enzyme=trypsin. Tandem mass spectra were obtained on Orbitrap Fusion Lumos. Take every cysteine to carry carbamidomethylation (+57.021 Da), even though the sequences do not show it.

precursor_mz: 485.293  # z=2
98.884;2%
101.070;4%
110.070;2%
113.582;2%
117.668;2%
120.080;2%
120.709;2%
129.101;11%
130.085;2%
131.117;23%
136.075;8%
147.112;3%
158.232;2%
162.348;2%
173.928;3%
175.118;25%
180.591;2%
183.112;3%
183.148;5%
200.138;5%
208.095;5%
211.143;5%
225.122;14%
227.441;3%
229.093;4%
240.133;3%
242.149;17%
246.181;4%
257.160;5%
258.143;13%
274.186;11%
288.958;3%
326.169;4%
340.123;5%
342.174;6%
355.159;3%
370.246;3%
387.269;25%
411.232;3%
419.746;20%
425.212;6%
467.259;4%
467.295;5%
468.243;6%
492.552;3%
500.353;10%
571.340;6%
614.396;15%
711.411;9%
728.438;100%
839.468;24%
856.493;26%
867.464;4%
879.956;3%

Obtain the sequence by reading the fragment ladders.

With m/z 485.293 and charge 2+, the precursor has a neutral mass of 968.571 Da.

y series read C-terminus first; origin at water plus a proton (19.018):
y1 175.118: +156.100 = R
y2 274.186: +99.068 = V
y3 387.269: +113.083 = L/I
y4 500.353: +113.084 = L/I
y5 614.396: +114.043 = N
y6 728.438: +114.042 = N
y7 856.493: +128.055 = Q
Step from the final y ion to the whole peptide (MH+): 113.09 = L/I

The matched peptide reads IQNNILVR and has a calculated mass of 968.577 Da. The ladders do not distinguish L from I.

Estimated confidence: firm, 99%
Ions assigned: 175.118 y1 | 274.186 y2 | 387.269 y3 | 500.353 y4 | 614.396 y5 | 728.438 y6 | 856.493 y7 | 242.149 b2 | 257.160 y2-NH3 | 370.246 y3-NH3 | 711.411 y6-NH3 | 839.468 y7-NH3 | 225.122 b2-NH3 | 229.093 int(NN) | 342.174 int(NNI) | 101.070 Imm-Q